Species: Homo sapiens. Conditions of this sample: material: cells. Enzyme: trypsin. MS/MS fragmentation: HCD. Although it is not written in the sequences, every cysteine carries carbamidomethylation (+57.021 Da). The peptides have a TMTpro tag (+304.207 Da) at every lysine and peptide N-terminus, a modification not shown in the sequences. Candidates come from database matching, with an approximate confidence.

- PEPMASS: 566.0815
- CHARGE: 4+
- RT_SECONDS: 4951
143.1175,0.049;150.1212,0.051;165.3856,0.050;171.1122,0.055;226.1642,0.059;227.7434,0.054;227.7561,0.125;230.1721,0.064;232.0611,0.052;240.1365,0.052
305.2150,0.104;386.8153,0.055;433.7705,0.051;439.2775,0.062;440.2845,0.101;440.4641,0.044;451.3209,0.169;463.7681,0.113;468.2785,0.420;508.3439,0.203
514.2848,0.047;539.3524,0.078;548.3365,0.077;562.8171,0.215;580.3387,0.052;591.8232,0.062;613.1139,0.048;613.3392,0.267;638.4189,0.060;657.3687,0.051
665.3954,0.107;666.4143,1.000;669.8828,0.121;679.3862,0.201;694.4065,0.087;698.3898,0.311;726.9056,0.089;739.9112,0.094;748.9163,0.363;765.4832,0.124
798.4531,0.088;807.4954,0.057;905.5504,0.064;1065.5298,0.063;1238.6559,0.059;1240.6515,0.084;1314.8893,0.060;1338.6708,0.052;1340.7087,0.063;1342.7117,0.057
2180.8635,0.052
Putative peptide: no peptide assigned